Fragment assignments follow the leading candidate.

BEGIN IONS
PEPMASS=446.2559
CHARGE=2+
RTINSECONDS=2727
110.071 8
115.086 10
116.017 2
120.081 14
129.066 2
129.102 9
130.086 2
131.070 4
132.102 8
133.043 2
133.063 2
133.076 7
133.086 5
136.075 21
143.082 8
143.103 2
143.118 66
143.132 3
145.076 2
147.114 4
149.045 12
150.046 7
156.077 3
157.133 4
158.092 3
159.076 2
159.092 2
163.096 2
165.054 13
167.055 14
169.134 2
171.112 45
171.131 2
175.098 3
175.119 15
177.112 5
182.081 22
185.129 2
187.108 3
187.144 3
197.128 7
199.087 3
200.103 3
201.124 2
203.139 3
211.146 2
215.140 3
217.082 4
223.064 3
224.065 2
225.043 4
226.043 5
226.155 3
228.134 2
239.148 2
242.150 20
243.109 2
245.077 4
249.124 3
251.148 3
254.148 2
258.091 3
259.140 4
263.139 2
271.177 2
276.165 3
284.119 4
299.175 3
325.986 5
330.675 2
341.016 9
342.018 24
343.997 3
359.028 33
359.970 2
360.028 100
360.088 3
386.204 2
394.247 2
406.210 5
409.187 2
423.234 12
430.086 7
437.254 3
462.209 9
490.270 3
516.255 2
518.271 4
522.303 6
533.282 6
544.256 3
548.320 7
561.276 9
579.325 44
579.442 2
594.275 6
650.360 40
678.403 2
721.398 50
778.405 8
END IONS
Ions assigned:
ion	m/z
y1+	175.119
y2+	276.165
y3+	423.234
y4+	522.303
y5+	579.325
y6+	650.360
y7+	721.398
b2+	171.112
b3+	242.150
y1-NH3+	158.092
y2-NH3+	259.140
y3-NH3+	406.210
a2+	143.118
prec-H2O++	437.254
AAG internal	200.103
AGV internal	228.134
Imm-F	120.081
Best hit: GLAAGVFTR
Match confidence: very high
Other possibilities: nothing close
Modified residues: none
Molecular formula: C40H66N12O11
Precursor mass error: -0.2 ppm
Backbone bonds with an ion: 7 of 8
Taxon: Homo sapiens
Observed mass: 890.497 Da

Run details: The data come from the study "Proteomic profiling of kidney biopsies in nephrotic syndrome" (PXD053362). In terms of species, the sample is from Homo sapiens. Experimental condition: material: laser-microdissected kidney biopsy tissue (FFPE); clinical group: idiopathic nephrotic syndrome. The protease used was trypsin. MS instrument: Orbitrap Exploris 480 | fragmentation: HCD.